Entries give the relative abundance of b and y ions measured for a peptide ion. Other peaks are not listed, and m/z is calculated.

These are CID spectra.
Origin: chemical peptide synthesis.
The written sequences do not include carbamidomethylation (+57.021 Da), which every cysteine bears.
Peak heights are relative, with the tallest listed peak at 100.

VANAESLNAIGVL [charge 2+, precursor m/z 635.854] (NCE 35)
	288.192  25 "y3"
	401.276  12 "y4"
	472.313  12 "y5"
	485.235  19 "b5"
	572.267  19 "b6"
	586.356  37 "y6"
	685.352  19 "b7"
	699.440  6 "y7"
	786.472  19 "y8"
	799.394  12 "b8"
	870.432  19 "b9"
	983.516  87 "b10"
	1040.537  100 "b11"
	1139.605  19 "b12"

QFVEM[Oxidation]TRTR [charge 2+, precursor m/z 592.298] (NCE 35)
	276.167  50 "y2"
	340.679  25 "y5^2+"
	454.718  25 "b7^2+"
	504.245  25 "b4"
	528.269  100 "y8^2+"
	533.315  25 "y4"
	680.351  50 "y5"
	908.462  25 "y7"
	1009.477  25 "b8"

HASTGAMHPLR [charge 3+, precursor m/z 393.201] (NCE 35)
	175.119  8 "y1"
	193.132  2 "y3^2+"
	209.103  19 "b2"
	261.661  23 "y4^2+"
	263.124  1 "b6^2+"
	288.203  2 "y2"
	296.135  2 "b3"
	327.181  8 "y5^2+"
	328.645  1 "b7^2+"
	362.700  4 "y6^2+"
	385.256  100 "y3"
	397.183  2 "b4"
	441.734  11 "y8^2+"
	445.701  2 "b9^2+"
	454.204  6 "b5"
	485.250  50 "y9^2+"
	502.243  5 "b10^2+"
	520.769  40 "y10^2+"
	522.315  26 "y4"
	525.242  26 "b6"
	653.355  5 "y5"
	656.282  45 "b7"
	781.414  2 "y7"

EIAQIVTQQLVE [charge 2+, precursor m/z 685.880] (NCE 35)
	243.134  1 "b2"
	247.129  7 "y2"
	314.171  1 "b3"
	360.213  1 "y3"
	442.230  15 "b4"
	488.271  9 "y4"
	555.314  37 "b5"
	616.330  9 "y5"
	654.382  100 "b6"
	717.378  93 "y6"
	755.430  9 "b7"
	816.446  21 "y7"
	883.488  11 "b8"
	929.530  7 "y8"
	1011.547  11 "b9"
	1057.589  5 "y9"
	1124.631  35 "b10"
	1223.699  15 "b11"

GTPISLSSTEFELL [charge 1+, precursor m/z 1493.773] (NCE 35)
	569.329  5 "b6"
	650.340  5 "y5"
	656.361  4 "b7"
	743.393  2 "b8"
	751.387  2 "y6"
	838.419  2 "y7"
	844.441  4 "b9"
	925.451  4 "y8"
	973.484  10 "b10"
	1038.535  4 "y9"
	1120.552  17 "b11"
	1125.567  7 "y10"
	1238.651  2 "y11"
	1249.595  50 "b12"
	1335.704  33 "y12"
	1362.679  100 "b13"